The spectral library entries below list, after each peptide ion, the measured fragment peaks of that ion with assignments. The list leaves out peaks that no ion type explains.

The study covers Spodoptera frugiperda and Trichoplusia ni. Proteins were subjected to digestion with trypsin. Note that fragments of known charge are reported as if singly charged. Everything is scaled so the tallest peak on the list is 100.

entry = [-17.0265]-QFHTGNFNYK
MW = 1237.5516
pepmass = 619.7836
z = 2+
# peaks
    110.072 (100) <imm. H>
    136.076 (61) <imm. Y>
    129.102 (48) <y1-H2O>
    147.113 (41) <y1>
    396.167 (39) <b3>
    120.081 (37) <imm. F>
    130.086 (30) <y1-NH3>
    310.176 (24) <y2>
    668.279 (23) <b6>
    368.172 (21) <a3>
    843.399 (17) <y7>
    815.346 (15) <b7>
    497.214 (15) <b4>
    929.388 (14) <b8>
    650.268 (10) <b6-H2O>
    962.447 (10) <y8-H2O>
    742.352 (10) <y6>
    424.220 (9) <y3>
    611.263 (8) <p-NH3²⁺>
    231.113 (7) <a2>
    262.118 (7) <internal NF>
    912.368 (7) <b8-NH3>
    239.114 (7) <internal HT>
    787.350 (6) <a7>
    797.334 (6) <b7-H2O>
    407.191 (6) <y3-NH3>
    536.225 (6) <b5-H2O>
    554.239 (5) <b5>
    571.287 (5) <y4>
    911.380 (5) <b8-H2O>
    469.220 (5) <a4>
    1238.559 (5) <p>
    273.119 (4) <internal TGN>
    980.458 (4) <y8>
    292.165 (4) <y2-H2O>
    725.330 (4) <y6-NH3>
    826.374 (4) <y7-NH3>
    479.203 (3) <b4-H2O>
Est. probability: 99%